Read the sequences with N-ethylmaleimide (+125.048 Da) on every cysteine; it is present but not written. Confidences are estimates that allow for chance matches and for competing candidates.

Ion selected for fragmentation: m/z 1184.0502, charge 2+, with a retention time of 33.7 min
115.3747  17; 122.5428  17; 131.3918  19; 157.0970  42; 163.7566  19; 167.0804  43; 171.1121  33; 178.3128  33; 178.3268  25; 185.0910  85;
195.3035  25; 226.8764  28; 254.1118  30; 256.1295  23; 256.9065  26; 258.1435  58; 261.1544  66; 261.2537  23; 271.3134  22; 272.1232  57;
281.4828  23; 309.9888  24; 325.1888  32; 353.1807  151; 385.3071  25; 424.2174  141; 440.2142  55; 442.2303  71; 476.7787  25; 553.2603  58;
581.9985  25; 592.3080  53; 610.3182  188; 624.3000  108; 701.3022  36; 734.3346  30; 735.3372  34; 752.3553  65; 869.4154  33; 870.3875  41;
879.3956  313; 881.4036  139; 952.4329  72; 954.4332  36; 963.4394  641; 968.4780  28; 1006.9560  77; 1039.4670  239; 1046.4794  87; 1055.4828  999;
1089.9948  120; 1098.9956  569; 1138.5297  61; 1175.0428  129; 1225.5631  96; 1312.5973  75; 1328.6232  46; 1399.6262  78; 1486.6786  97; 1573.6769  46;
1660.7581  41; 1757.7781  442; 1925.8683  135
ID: VASPSPAPSSSSSSVSAEQAEYNK - 0.99
Mods: none; Formula: C98H155N27O41; Calculated mass: 2366.0874 Da; Error: -0.6 ppm; Share of listed intensity explained: 92%; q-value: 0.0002; Neutral mass: 2366.086 Da
Peak labels: 157.0970 internal SP-28 | 167.0804 internal SP-18 | 171.1121 b2 | 185.0910 internal SP | 254.1118 internal SPS-18 | 256.1295 internal ASP | 258.1435 b3 | 261.1544 y2 | 272.1232 internal SPS | 353.1807 internal PSPA | 424.2174 y3 | 440.2142 internal PAPSS | 442.2303 b5 | 553.2603 y4 | 592.3080 b7-18 | 610.3182 b7 | 624.3000 y5 | 734.3346 y6-18 | 735.3372 y6-17 | 752.3553 y6 | 870.3875 y17-18^2 | 879.3956 y17^2 | 881.4036 y7 | 952.4329 y8 | 954.4332 y19-18^2 | 963.4394 y19^2 | 968.4780 b11 | 1006.9560 y20^2 | 1039.4670 y9 | 1046.4794 y21-18^2 | 1055.4828 b12 | 1089.9948 y22-18^2 | 1098.9956 y22^2 | 1138.5297 y10 | 1175.0428 precursor-18^2 | 1225.5631 y11 | 1312.5973 y12 | 1328.6232 b15 | 1399.6262 y13 | 1486.6786 b17 | 1573.6769 y15 | 1757.7781 y17 | 1925.8683 y19

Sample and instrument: The study's record names Yarrowia lipolytica and Rhodotorula toruloides. The sample: strain: IFO0880; material: cells; method: label-free data-dependent acquisition, Orbitrap Fusion Lumos. The protease used was trypsin. Peptides were fragmented with HCD.